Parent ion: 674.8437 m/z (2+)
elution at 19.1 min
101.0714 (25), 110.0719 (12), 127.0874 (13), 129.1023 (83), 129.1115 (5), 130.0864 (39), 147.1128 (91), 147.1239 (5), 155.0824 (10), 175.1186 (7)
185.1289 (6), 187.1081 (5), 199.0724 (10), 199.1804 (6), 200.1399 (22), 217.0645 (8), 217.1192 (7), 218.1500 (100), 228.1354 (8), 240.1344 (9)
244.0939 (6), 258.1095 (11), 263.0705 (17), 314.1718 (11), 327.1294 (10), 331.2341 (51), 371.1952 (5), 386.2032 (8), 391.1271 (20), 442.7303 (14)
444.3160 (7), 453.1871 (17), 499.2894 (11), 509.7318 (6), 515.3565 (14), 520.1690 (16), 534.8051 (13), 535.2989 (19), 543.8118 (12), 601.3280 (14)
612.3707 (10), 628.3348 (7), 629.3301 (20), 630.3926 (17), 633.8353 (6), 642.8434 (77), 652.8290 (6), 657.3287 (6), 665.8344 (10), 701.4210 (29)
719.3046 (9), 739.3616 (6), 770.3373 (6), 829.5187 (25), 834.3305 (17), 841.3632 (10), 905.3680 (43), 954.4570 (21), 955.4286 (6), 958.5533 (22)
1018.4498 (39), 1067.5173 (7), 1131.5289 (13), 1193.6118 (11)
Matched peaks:
m/z 147.11: y1
m/z 218.15: y2
m/z 331.23: y3
m/z 444.32: y4
m/z 515.36: y5
m/z 701.42: y7
m/z 829.52: y8
m/z 958.55: y9
m/z 543.81: y10++
m/z 601.33: y11++
m/z 263.07: b2
m/z 391.13: b3
m/z 520.17: b4
m/z 719.30: b6
m/z 834.33: b7
m/z 905.37: b8
m/z 453.19: b8++
m/z 1018.45: b9
m/z 509.73: b9++
m/z 1131.53: b10
m/z 129.10: y1-H2O
m/z 130.09: y1-NH3
m/z 200.14: y2-H2O
m/z 612.37: y6-H2O
m/z 534.81: y10-H2O++
m/z 535.30: y10-NH3++
m/z 199.07: b2-CH4SO
m/z 327.13: b3-CH4SO
m/z 770.34: b7-CH4SO
m/z 954.46: b9-CH4SO
m/z 642.84: prec-CH4SO++
m/z 665.83: prec-H2O++
m/z 185.13: int AI
m/z 244.09: int DQ
m/z 258.11: int QE
m/z 371.20: int ADAI
m/z 386.20: int QEK
m/z 101.07: imm Q
Call: M[Oxidation]DQEKADAILAK (confidence 99%)
Mods: oxidation on M1; Elemental formula: C56H97N15O21S; Monoisotopic mass: 1347.6704 Da; Precursor mass error: +1.8 ppm; Intensity explained: 80%; Cleavages seen: 11 of 11; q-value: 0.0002; Observed mass: 1347.673 Da; Residues the ladder does not order: none

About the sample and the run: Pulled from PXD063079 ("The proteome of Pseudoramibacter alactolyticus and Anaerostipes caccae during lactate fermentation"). Organisms in this study: Anaerostipes caccae and Pseudoramibacter alactolyticus. Conditions of this sample: material: cells; time: mid-exponential phase. Proteins were proteolysed with trypsin. Peptides were fragmented with HCD and the spectra were recorded on Q Exactive.